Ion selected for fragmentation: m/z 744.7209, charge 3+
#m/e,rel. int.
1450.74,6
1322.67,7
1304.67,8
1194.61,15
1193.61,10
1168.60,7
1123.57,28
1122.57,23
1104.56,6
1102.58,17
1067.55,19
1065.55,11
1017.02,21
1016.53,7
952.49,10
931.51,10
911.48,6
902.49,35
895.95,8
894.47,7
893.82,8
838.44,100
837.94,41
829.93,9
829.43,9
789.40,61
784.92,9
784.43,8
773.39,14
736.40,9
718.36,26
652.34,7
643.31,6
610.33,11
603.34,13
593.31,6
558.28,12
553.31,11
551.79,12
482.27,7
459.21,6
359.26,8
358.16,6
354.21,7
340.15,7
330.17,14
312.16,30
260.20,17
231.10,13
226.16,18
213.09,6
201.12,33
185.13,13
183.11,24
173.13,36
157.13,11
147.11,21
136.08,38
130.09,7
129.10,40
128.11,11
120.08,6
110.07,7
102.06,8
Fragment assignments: 147.11 is y1 | 260.20 is y2 | 359.26 is y3 | 603.34 is y5 | 718.36 is y6 | 789.40 is y7 | 902.49 is y8 | 1065.55 is y9 | 1122.57 is y10 | 1193.61 is y11 | 837.94 is y15++ | 201.12 is b2 | 330.17 is b3 | 558.28 is b5 | 911.48 is b8 | 129.10 is y1-H2O | 130.09 is y1-NH3 | 1104.56 is y10-H2O | 652.34 is y12-H2O++ | 829.43 is y15-NH3++ | 183.11 is b2-H2O | 312.16 is b3-H2O | 173.13 is a2 | 157.13 is internal-LA-CO | 185.13 is internal-LA | 213.09 is internal-DP | 226.16 is internal-PK | 231.10 is internal-TE | 340.15 is internal-ELD-H2O | 354.21 is internal-PKQ | 358.16 is internal-ELD | 482.27 is internal-PKQQ | 553.31 is internal-PKQQA | 610.33 is internal-PKQQAG | 102.06 is immonium E | 136.08 is immonium Y | 829.93 is y15-NH3++ iso1 | 1123.57 is y10 iso1
Call: VTELDPKQQAGYLADEDVLK
Est. probability: 99%
Formula: C98H158N24O35
Calculated mass: 2231.1321 Da
Precursor error: +3.9 ppm
Share of listed intensity explained: 66%
Backbone bonds with an ion: 14 of 19
Protein match: Small ribosomal subunit protein uS13 (rps13, Q6LXN1)
Neutral mass: 2231.141 Da
Residues the ladder does not order: V1-T2, L4-D5, P6-Q8, E16-D17

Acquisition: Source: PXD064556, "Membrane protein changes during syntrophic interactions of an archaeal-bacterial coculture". The study covers Nitratidesulfovibrio vulgaris str. Hildenborough and Methanococcus maripaludis S2. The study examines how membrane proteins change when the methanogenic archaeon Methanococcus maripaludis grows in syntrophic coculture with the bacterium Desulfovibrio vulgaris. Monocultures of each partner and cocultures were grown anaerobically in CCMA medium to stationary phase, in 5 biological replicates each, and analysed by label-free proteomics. Recorded for this sample: treatment: monoculture; material: whole cells; medium: CCMA medium, anaerobic, 37 °C; time: stationary phase. Enzyme: trypsin. MS2 spectra: HCD, acquired on Orbitrap Exploris 480.